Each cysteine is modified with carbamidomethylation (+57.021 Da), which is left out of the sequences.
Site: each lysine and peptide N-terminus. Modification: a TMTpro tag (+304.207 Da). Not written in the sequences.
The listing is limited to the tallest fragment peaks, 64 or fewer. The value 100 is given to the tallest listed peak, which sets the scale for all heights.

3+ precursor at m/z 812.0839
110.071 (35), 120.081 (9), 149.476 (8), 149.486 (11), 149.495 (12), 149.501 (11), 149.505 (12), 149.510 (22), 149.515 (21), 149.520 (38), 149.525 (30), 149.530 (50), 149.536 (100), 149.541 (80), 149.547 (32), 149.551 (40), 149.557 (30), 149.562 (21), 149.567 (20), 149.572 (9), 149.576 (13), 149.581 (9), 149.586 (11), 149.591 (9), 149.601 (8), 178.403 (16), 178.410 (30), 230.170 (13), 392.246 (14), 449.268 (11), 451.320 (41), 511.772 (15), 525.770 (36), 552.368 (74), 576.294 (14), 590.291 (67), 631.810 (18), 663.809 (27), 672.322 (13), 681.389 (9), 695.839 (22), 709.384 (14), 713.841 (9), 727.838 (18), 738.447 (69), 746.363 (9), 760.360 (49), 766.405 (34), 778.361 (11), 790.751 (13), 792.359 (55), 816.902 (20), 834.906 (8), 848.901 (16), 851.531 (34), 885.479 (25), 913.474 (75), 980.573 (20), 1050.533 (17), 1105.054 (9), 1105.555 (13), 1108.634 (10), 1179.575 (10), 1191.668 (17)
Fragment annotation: 110.07: imm(H) | 120.08: imm(F) | 392.25: b1 | 449.27: b2 | 451.32: y1 | 525.77: b7^2+ | 552.37: y2 | 590.29: b8^2+ | 663.81: b9^2+ | 681.39: a4 | 709.38: b4 | 727.84: b10^2+ | 738.45: y3 | 766.41: b5 | 790.75: precursor-CH4SO^3+ | 792.36: b11^2+ | 848.90: b12^2+ | 851.53: y4 | 885.48: a6 | 913.47: b6 | 980.57: y5 | 1050.53: b7 | 1108.63: y6 | 1179.58: b8 | 1191.67: y7-CH4SO
Candidate sequences:
- SGPYGFHEM(ox)QELWTK [near certain, 99%]
Mods: oxidation on M9
Precursor mass error: +0.6 ppm
Cleavages seen: 13 of 14
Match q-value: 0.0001
Protein's organism: Homo sapiens
Neutral mass: 2433.230 Da
Order taken from the database: P3-Y4

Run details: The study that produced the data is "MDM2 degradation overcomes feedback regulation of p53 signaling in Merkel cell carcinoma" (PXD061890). Sample organism: Homo sapiens. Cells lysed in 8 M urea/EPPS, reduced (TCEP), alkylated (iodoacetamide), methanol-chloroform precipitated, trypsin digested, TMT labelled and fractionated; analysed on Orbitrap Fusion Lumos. Proteins were digested with trypsin. Peptides were fragmented with HCD and the spectra were recorded on Orbitrap Fusion Lumos.